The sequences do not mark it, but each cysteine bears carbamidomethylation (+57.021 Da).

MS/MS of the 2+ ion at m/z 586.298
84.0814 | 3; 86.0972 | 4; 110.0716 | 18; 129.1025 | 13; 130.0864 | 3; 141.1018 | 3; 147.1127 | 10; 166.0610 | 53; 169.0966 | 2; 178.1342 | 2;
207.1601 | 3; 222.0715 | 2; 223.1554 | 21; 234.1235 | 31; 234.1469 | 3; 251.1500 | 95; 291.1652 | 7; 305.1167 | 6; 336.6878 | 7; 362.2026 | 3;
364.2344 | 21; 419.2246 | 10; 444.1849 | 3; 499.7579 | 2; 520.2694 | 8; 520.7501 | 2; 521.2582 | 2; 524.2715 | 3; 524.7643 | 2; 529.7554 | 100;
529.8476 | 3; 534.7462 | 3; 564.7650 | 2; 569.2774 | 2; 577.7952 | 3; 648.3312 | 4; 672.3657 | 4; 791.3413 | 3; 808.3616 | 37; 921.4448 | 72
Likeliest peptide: IHLCQTGAGSK
Reliability: 99%
Molecular formula: C48H82N16O16S | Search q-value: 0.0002 | Protein match: NADH dehydrogenase [ubiquinone] 1 alpha subcomplex subunit 2 (PSYICH_LOCUS3781, A0A9P0GA39) | Taxon: Psylliodes chrysocephalus | Order not shown by the fragments: none
Fragment assignments: 147.11 = y1; 234.15 = y2; 291.17 = y3; 362.20 = y4; 419.22 = y5; 520.27 = y6; 648.33 = y7; 808.36 = y8; 921.44 = y9; 529.76 = y10++; 251.15 = b2; 364.23 = b3; 129.10 = y1-H2O; 130.09 = y1-NH3; 791.34 = y8-NH3; 520.75 = y10-H2O++; 223.16 = a2; 84.08 = immonium K-NH3; 86.10 = immonium L/I; 110.07 = immonium H

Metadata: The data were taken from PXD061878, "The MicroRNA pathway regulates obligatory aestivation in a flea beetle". Organism of origin: Psylliodes chrysocephalus. Conditions of this sample: material: whole body, adult females (pool of 4). The proteins were cleaved with trypsin. Spectra from Q Exactive, fragmentation method HCD.